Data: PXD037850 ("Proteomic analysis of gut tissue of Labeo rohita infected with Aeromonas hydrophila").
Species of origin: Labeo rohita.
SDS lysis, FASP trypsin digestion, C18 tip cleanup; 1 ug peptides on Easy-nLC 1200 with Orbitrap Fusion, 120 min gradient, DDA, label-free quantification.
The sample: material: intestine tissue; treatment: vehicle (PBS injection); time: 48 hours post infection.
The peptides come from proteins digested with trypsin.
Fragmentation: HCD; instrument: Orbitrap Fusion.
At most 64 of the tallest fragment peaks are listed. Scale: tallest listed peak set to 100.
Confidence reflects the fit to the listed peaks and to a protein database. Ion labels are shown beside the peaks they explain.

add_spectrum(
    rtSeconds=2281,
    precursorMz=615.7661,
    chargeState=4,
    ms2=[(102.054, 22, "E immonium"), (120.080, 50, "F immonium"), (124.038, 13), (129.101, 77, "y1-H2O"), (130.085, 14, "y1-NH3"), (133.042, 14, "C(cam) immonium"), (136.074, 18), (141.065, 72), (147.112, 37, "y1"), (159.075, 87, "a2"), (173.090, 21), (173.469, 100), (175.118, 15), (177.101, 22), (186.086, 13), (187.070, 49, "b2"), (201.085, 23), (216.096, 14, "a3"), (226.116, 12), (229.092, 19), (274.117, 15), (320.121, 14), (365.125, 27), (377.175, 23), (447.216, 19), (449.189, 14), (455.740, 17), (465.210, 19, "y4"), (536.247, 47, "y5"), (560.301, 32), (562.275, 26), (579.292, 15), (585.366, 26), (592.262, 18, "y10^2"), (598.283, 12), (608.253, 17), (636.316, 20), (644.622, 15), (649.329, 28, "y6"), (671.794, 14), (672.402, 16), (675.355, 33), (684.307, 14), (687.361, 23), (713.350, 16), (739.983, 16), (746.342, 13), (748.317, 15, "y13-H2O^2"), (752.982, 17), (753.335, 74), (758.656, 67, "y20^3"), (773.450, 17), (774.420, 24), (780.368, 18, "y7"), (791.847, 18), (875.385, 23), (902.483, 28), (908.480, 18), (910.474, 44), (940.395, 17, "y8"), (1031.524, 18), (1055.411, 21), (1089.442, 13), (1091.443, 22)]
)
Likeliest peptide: GEGGNDNRFNTDKDC[Carbamidomethyl]MIAC[Carbamidomethyl]SAK (prob. 90%)
Modifications: carbamidomethylation on C15 and carbamidomethylation on C19; Elemental formula: C96H154N32O38S3; Calculated mass: 2459.0264 Da; Explained intensity: 35%; Bond coverage: 8 of 21; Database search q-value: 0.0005; Protein match: BPTI Kunitz domain-containing-like protein (ROHU_033651, A0A498L9S5); Stretches of unproven order: G1-E2, G3-D12, K13-D14, C19-A21
Probable second peptide in the scan: NNTQVLINC[Carbamidomethyl]R, 2+, precursor 616.31. Ions: 175.118 is y1, 229.092 is b2, 449.189 is y3, 562.275 is y4, 675.355 is y5, 774.420 is y6, 902.483 is y7